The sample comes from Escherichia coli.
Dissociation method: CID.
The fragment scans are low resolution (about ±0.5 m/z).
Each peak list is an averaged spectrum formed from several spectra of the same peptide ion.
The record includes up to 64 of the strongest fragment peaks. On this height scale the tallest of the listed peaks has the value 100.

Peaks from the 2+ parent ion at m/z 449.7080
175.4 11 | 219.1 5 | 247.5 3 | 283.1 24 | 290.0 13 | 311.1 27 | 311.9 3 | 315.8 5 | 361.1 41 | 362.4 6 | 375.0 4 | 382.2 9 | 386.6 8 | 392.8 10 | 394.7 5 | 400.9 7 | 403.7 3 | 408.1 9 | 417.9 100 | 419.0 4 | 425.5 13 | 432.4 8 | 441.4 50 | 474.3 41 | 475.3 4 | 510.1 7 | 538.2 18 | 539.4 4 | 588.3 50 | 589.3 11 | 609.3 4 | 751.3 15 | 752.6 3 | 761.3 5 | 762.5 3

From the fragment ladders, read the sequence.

Since the precursor at m/z 449.7080 has charge 2+, its neutral mass is 897.401 Da.

y series, read from the C-terminus, starting from water plus a proton (19.018):
y1 175.4: +156.4 = R
y2 290.0: +114.6 = D
y3 361.1: +71.1 = A
y4 474.3: +113.2 = L/I
y5 588.3: +114.0 = N
y6 751.3: +163.0 = Y
Remainder from the last y ion to MH+: 147.1 = a mass that would fit F, or M(+15.99)

b series, read from the N-terminus, beginning at a proton (1.007):
b2 311.1: +310.1 = a gap that may be F + Y, or M(+15.99) + Y (this step gives no order)
b4 538.2: +227.1 = a gap that may be A + R, or K/Q + V, or L/I + N (this step gives no order)
b5 609.3: +71.1 = A
The whole peptide (MH+ - H2O) lies 271.1 above the last b ion, matching a gap that may be D + R (this step gives no order)

Together the steps give <gap 147.1>YNLADR, with each open stretch written as its mass. Leu and Ile weigh the same, so both are written L.

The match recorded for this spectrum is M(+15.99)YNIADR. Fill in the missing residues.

147.1 = M(+15.99) (calculated 147.035)
The peptide's calculated mass is 897.401 Da.

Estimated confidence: near certain, 99%
Fragment annotation:
| m/z | ion |
|---|---|
| 175.4 | y1+ |
| 283.1 | a2+ |
| 290.0 | y2+ |
| 311.1 | b2+ |
| 361.1 | y3+ |
| 408.1 | b3-NH3+ |
| 474.3 | y4+ |
| 475.3 | y4+ iso1 |
| 538.2 | b4+ |
| 588.3 | y5+ |
| 589.3 | y5+ iso1 |
| 609.3 | b5+ |
| 751.3 | y6+ |